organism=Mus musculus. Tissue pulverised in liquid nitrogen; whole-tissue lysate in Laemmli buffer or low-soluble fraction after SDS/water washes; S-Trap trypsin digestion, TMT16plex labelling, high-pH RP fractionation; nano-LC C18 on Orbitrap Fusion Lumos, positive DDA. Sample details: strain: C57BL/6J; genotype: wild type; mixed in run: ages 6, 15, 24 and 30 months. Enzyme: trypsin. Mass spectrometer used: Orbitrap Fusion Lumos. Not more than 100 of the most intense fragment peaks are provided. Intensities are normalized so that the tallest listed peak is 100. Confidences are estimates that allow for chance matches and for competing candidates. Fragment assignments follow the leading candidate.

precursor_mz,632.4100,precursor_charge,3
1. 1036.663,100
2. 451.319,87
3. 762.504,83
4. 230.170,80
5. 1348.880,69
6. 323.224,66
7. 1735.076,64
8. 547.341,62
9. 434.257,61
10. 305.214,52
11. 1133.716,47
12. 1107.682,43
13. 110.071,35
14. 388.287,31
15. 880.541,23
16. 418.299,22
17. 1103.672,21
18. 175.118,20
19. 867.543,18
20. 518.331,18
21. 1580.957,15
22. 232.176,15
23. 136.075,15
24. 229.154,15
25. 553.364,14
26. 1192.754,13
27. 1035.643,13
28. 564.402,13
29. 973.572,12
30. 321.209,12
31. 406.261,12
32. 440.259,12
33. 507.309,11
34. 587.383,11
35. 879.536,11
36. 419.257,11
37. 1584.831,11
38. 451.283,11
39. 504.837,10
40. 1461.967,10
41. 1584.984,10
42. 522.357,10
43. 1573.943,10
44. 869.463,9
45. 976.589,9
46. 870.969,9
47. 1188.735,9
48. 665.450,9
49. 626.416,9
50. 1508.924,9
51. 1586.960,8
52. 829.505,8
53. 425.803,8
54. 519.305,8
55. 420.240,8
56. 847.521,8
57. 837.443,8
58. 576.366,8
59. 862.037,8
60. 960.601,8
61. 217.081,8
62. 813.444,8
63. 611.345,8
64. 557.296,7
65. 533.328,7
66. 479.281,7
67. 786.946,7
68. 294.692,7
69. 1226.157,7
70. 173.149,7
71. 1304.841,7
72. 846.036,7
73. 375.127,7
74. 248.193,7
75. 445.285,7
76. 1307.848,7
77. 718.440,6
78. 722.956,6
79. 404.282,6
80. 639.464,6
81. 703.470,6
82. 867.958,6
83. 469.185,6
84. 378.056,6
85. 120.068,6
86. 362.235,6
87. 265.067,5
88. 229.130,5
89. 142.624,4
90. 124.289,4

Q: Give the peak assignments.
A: y1 (451.319), y2 (564.402), y3 (665.450), y4 (762.504), y6²⁺ (626.416), y7 (1348.880), y8 (1461.967), b1 (434.257), b2 (547.341), b5 (1133.716), b8²⁺ (722.956), a1 (406.261), int. PGK[+304.2071] (587.383), cleaved tag (305.214)

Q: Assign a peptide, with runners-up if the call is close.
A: [+304.2071]-ELPGK[+304.2071]PTIK[+304.2071]
Confidence in the match: 0.99
Other possibilities: nothing close